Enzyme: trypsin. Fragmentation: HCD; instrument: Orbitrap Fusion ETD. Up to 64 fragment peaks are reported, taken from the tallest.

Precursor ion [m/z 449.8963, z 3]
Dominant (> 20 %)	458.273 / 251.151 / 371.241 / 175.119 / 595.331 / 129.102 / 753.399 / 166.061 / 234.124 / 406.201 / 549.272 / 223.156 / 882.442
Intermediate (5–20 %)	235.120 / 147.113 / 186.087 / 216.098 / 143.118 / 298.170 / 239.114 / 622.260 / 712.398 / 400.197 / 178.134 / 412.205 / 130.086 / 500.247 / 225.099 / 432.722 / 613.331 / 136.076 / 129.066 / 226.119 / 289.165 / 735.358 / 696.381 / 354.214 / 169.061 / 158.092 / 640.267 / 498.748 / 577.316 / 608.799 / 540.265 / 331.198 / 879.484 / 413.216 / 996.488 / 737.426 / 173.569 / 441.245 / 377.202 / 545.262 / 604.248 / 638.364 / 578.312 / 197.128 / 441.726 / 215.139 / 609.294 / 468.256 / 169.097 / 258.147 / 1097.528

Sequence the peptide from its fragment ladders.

The uncharged mass of the precursor at m/z 449.8963 (3+) is 1346.667 Da.

y series, reading in from the C-terminus, initial value water plus a proton (19.018):
y1 175.119: +156.101 = R
y3 371.241: +196.122 = tentatively P + V, order unknown
y4 458.273: +87.032 = S
y5 595.331: +137.058 = H
y6 696.381: +101.050 = T
y7 753.399: +57.018 = G
y8 882.442: +129.043 = E
y9 996.488: +114.046 = N
y10 1097.528: +101.040 = T
From the last y ion to the intact peptide (MH+): 250.15 = tentatively H + L/I, order unknown

Together the steps give <250.15>TNEGTHS<196.122>R, with each open stretch written as its mass.

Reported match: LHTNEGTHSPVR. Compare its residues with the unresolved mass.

LH accounts for the 250.15 gap (calc. 250.143).
PV accounts for the 196.122 gap (calc. 196.121).
Peptide mass: 1346.669 Da (calculated).

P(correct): 99%
Ion assignments:
* 458.273 = y4
* 251.151 = b2
* 371.241 = y3
* 175.119 = y1
* 595.331 = y5
* 753.399 = y7
* 549.272 = y10++
* 223.156 = a2
* 882.442 = y8
* 216.098 = internal TN
* 298.170 = y5++
* 239.114 = internal HT
* 412.205 = y11+++
* 225.099 = internal HS
* 432.722 = y8-H2O++
* 289.165 = y5-H2O++
* 696.381 = y6
* 354.214 = y3-NH3
* 158.092 = y1-NH3
* 498.748 = y9++
* 577.316 = y5-H2O
* 608.799 = y11-H2O++
* 540.265 = y10-H2O++
* 996.488 = y9
* 441.245 = y4-NH3
* 377.202 = y7++
* 578.312 = y5-NH3
* 197.128 = internal PV
* 441.726 = y8++
* 609.294 = y11-NH3++
* 1097.528 = y10